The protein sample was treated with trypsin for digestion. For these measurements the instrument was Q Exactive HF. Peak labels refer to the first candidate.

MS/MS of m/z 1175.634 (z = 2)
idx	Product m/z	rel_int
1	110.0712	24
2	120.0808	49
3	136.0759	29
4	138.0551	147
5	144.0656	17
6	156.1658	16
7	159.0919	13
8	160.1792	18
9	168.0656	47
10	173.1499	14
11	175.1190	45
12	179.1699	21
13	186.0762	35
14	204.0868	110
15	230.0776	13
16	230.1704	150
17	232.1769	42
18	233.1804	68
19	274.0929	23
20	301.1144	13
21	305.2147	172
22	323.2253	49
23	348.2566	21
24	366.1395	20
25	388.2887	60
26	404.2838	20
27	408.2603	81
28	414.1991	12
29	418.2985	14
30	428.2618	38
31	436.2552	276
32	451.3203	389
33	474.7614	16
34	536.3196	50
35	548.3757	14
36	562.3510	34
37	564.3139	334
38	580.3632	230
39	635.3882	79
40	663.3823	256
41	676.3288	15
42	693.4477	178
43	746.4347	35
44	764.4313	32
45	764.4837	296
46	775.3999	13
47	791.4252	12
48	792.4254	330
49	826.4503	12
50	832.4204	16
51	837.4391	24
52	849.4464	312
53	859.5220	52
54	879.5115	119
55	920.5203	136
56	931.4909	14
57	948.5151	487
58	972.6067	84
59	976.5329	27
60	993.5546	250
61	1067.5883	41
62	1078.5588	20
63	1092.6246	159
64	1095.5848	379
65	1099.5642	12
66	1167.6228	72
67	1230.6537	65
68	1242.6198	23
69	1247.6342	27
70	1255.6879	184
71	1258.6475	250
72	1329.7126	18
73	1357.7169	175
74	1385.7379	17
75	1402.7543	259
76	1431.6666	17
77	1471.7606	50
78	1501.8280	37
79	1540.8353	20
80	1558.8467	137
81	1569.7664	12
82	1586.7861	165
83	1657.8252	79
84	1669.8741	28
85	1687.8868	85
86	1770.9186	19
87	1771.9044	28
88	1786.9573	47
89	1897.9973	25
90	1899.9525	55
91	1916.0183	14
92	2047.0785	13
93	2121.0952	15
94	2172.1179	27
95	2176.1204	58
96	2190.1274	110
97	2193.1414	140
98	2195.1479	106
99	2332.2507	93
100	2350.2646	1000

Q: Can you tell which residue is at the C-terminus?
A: Lysine, i.e. K.

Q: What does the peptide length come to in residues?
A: Number of residues: 15.

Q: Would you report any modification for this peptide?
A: Yes, the peptide bears a TMTpro tag on the N-terminus and a TMTpro tag on K15.

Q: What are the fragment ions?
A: 451.32 -> y1, 580.36 -> y2, 693.45 -> y3, 764.48 -> y4, 879.51 -> y5, 993.55 -> y6, 1092.62 -> y7, 1255.69 -> y8, 1402.75 -> y9, 1501.83 -> y10, 1558.85 -> y11, 1687.89 -> y12, 1786.96 -> y13, 436.26 -> b1, 564.31 -> b2, 663.38 -> b3, 792.43 -> b4, 849.45 -> b5, 948.52 -> b6, 1095.58 -> b7, 1258.65 -> b8, 1357.72 -> b9, 1471.76 -> b10, 1586.79 -> b11, 1657.83 -> b12, 1770.92 -> b13, 1899.95 -> b14, 562.35 -> y2-H2O, 976.53 -> y6-NH3, 1385.74 -> y9-NH3, 1540.84 -> y11-H2O, 1669.87 -> y12-H2O, 1898.00 -> y14-NH3, 775.40 -> b4-NH3, 832.42 -> b5-NH3, 931.49 -> b6-NH3, 1078.56 -> b7-NH3, 1569.77 -> b11-NH3, 408.26 -> a1, 536.32 -> a2, 635.39 -> a3, 764.43 -> a4, 920.52 -> a6, 1067.59 -> a7, 1230.65 -> a8, 1329.71 -> a9, 2350.26 -> precursor, 230.08 -> internal-ND, 301.11 -> internal-NDA, 414.20 -> internal-QVEG, 120.08 -> immonium F, 136.08 -> immonium Y, 305.21 -> tag ion

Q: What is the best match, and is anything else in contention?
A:
  (+304.21)-MQVEGVFYVNDALEK(+304.21), probability 0.99

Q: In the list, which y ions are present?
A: y1, y2, y3, y4, y5, y6, y7, y8, y9, y10, y11, y12 and y13.

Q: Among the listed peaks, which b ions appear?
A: b1, b2, b3, b4, b5, b6, b7, b8, b9, b10, b11, b12, b13 and b14.

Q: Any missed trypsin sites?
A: Count: 0.

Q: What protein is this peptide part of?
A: RNA-splicing ligase RtcB homolog (Rtcb, Q6AYT3), residues 30 to 44.